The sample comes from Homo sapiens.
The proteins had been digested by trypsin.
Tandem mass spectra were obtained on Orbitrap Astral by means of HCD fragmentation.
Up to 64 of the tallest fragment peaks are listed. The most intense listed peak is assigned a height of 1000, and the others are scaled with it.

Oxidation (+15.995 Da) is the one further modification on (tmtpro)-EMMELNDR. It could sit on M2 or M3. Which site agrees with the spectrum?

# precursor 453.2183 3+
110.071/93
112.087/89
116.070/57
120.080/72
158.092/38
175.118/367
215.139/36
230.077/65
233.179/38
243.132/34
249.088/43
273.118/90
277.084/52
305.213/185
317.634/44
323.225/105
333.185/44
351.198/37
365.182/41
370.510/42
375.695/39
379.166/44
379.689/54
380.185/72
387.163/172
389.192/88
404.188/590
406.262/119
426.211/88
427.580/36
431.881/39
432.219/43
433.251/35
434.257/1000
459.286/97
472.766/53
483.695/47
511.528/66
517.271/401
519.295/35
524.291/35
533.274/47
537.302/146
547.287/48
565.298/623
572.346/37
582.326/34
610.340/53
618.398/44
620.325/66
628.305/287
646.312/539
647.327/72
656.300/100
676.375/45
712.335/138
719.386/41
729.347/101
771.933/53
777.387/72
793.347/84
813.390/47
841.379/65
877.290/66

Putting the modification on M3 matches b2 at 565.298 and y6 at 793.347; putting it on M2 does not. The location is M3: (tmtpro)-EMM(ox)ELNDR.

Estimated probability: 99%
Annotation: 434.257 [b1] | 565.298 [b2] | 404.188 [y3] | 646.312 [y5] | 517.271 [y4] | 175.118 [y1] | 628.305 [y5-H2O] | 305.213 [intact tag] | 387.163 [y3-NH3] | 537.302 [a2] | 712.335 [b3] | 406.262 [a1] | 729.347 [y6-CH4SO] | 273.118 [y2-NH3] | 112.087 [imm R-NH3] | 793.347 [y6] | 230.077 [internal ND] | 841.379 [b4] | 277.084 [internal M(ox)E] | 547.287 [b2-H2O] | 249.088 [internal M(ox)E-CO] | 432.219 [prec-CH4SO^3 iso1] | 431.881 [prec-CH4SO^3] | 158.092 [y1-NH3] | 215.139 [internal EL-CO] | 243.132 [internal EL]